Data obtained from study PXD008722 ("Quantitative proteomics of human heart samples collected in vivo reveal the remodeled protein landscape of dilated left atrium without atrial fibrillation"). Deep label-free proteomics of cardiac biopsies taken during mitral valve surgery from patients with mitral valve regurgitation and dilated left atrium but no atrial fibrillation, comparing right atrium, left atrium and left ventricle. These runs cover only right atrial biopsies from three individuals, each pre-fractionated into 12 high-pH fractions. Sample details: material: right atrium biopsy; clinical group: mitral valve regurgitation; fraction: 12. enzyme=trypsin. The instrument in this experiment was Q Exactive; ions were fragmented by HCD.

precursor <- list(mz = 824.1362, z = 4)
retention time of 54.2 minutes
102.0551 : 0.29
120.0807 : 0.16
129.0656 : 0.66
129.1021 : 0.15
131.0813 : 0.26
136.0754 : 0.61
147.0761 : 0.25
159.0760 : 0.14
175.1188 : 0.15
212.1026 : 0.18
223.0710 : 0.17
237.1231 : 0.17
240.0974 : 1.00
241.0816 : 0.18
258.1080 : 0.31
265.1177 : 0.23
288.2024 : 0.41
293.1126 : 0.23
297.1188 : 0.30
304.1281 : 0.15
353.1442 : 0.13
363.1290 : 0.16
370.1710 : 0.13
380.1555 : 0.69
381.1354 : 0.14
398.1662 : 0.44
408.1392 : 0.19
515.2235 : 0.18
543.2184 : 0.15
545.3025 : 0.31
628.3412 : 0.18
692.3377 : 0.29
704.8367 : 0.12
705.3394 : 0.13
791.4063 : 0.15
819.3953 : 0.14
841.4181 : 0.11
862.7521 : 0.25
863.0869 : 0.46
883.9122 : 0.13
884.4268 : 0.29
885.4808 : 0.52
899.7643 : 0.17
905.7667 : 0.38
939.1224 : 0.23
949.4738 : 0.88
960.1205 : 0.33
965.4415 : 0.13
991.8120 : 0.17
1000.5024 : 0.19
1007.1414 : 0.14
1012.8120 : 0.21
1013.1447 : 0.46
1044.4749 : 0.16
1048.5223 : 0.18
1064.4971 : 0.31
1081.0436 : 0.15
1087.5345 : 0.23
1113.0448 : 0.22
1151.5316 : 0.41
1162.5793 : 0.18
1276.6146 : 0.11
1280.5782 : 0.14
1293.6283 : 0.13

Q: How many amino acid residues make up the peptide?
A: Number of residues: 29.

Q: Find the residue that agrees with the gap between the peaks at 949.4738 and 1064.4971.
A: A residue mass of 115.0269, that of asparagine (N) with deamidation, matches the observed gap of 115.0233.

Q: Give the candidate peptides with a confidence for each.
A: EQGTYEDFVEGLRVFDKESN[Deamidated]GTVM[Oxidation]GAELR
Probability: 0.99

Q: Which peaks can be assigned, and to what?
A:
a1 102.0551
F immonium 120.0807
GA internal 129.0656
GT-CO internal 131.0813
Y immonium 136.0754
GT internal 159.0760
y1 175.1188
TY-CO internal 237.1231
b2-H2O 240.0974
b2-NH3 241.0816
b2 258.1080
TY internal 265.1177
y2 288.2024
YE internal 293.1126
b3-H2O 297.1188
b4-H2O 398.1662
YED internal 408.1392
y5 545.3025
y6-CH4SO 628.3412
y6 692.3377
y13^2 704.8367
y13^2 isotope 705.3394
y7 791.4063
y23^3 862.7521
y23^3 isotope 863.0869
y9-CH4SO 885.4808
y24^3 905.7667
y9 949.4738
y25^3 960.1205
y10-CH4SO 1000.5024
y27^3 1012.8120
y27^3 isotope 1013.1447
y19^2 1048.5223
y10 1064.4971
y20-CH4SO^2 1081.0436
y11-CH4SO 1087.5345
y20^2 1113.0448
y11 1151.5316
y21^2 1162.5793
y12 1280.5782
y23^2 1293.6283

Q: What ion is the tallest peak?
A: m/z 240.0974 = b2-H2O; the first 2 residues (EQ), charge 1+ after loss of water.

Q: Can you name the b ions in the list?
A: b2.

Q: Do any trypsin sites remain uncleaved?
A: It contains 2, located after R13 and K17.